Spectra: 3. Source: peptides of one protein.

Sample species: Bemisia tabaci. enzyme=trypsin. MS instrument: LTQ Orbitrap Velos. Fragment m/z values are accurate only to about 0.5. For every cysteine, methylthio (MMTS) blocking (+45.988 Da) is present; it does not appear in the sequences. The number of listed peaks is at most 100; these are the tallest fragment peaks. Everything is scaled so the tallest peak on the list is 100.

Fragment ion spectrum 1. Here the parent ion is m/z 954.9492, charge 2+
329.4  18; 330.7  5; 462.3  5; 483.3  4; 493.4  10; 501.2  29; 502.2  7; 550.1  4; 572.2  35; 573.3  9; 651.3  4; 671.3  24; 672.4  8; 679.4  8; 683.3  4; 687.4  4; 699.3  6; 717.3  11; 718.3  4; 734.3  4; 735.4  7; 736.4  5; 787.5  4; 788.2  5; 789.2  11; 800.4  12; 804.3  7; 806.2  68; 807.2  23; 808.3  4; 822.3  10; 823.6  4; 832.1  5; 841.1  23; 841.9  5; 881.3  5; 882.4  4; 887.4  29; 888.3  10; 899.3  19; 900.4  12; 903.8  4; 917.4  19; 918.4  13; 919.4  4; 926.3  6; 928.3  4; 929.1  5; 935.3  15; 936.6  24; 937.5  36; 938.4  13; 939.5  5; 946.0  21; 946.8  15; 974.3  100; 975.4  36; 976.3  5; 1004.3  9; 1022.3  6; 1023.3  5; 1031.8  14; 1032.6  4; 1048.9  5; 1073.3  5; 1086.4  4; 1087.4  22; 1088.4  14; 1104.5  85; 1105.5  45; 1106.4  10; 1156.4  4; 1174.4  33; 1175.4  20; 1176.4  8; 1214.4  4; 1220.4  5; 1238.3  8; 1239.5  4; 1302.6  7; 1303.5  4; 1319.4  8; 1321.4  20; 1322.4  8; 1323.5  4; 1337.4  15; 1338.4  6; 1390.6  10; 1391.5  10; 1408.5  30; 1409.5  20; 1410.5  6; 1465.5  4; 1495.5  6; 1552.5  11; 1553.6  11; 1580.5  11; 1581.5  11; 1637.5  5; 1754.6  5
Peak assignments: 572.2 (y6), 671.3 (y7), 800.4 (y8), 887.4 (y9), 974.3 (y10), 1087.4 (y11), 1174.4 (y12), 1321.4 (y13), 1495.5 (y15), 1552.5 (y16), 841.1 (y17^2), 735.4 (b7), 822.3 (b8), 935.3 (b9), 1022.3 (b10), 1238.3 (b12), 1337.4 (b13), 1465.5 (b15), 1580.5 (b16), 1637.5 (b17), 1156.4 (y12-18), 717.3 (b7-18), 804.3 (b8-18), 917.4 (b9-18), 1004.3 (b10-18), 1220.4 (b12-18), 1319.4 (b13-18), 501.2 (y5 or b5), 1390.6 (b14-18 or y14-18), 1408.5 (y14 or b14), 946.0 (precursor-18^2), 573.3 (y6 isotope), 672.4 (y7 isotope), 888.3 (y9 isotope), 918.4 (b9-18 isotope), 975.4 (y10 isotope), 1023.3 (b10 isotope), 1088.4 (y11 isotope), 1175.4 (y12 isotope), 1239.5 (b12 isotope), 1322.4 (y13 isotope), 1338.4 (b13 isotope), 1553.6 (y16 isotope), 1581.5 (b16 isotope)
Suggested sequence: DLQGSSFSISSEVAGDGPR - 99%

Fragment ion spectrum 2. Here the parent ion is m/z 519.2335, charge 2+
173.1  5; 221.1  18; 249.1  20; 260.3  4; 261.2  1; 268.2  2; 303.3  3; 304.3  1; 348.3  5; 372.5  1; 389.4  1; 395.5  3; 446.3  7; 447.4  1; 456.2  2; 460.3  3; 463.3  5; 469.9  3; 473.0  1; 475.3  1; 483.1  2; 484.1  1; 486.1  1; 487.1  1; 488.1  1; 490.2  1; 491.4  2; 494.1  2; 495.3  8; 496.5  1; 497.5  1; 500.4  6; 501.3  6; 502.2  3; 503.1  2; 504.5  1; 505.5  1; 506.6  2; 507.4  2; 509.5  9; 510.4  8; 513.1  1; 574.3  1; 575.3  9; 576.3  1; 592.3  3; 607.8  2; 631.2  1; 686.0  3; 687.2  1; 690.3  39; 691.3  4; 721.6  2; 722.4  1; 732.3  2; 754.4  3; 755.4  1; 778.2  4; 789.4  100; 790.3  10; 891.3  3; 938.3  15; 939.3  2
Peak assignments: 260.3 (y2), 446.3 (y4), 575.3 (y5), 690.3 (y6), 789.4 (y7), 938.3 (y8), 469.9 (y8^2), 249.1 (b2), 348.3 (b3), 463.3 (b4), 592.3 (b5), 778.2 (b7), 891.3 (b8), 221.1 (a2), 447.4 (y4 isotope), 576.3 (y5 isotope), 691.3 (y6 isotope), 790.3 (y7 isotope), 939.3 (y8 isotope)
Suggested sequence: VCVDEGELK - 99%

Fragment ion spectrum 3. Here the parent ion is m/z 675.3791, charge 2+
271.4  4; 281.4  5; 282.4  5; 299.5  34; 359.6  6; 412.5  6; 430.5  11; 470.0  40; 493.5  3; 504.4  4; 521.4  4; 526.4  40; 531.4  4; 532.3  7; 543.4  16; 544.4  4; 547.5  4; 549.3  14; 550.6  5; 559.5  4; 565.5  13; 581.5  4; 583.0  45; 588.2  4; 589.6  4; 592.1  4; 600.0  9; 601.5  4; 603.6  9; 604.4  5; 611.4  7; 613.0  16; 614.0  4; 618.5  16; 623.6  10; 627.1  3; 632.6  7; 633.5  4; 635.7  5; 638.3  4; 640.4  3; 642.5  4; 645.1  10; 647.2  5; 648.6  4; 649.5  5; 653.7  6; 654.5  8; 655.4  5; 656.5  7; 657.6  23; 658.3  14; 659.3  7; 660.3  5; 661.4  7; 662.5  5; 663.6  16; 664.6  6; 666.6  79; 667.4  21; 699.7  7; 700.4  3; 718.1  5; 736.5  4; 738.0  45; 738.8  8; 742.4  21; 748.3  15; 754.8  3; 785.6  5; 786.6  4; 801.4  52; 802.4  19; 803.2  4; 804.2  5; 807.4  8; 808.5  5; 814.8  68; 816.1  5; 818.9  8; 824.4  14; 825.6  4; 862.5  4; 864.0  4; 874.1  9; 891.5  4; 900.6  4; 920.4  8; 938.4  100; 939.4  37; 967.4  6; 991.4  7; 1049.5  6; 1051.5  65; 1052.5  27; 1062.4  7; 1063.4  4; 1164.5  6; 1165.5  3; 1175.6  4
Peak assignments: 543.4 (y5), 801.4 (y7), 938.4 (y8), 470.0 (y8^2), 1051.5 (y9), 526.4 (y9^2), 583.0 (y10^2), 618.5 (y11^2), 549.3 (b5), 807.4 (b7), 1175.6 (b11), 532.3 (b5-17), 521.4 (a5), 666.6 (precursor-18^2), 544.4 (y5 isotope), 802.4 (y7 isotope), 808.5 (b7 isotope), 939.4 (y8 isotope), 1052.5 (y9 isotope)
Suggested sequence: NAIIHEEIAALR - 99%

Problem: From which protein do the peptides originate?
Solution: dihydropyrimidinase (BEMITA_LOCUS10538, A0A9P0AHJ5).

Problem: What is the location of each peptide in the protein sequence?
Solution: VCVDEGELK (462-470), NAIIHEEIAALR (502-513), DLQGSSFSISSEVAGDGPR (550-568).

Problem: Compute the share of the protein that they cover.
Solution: Residue count: 40 covered of 586 total (7%).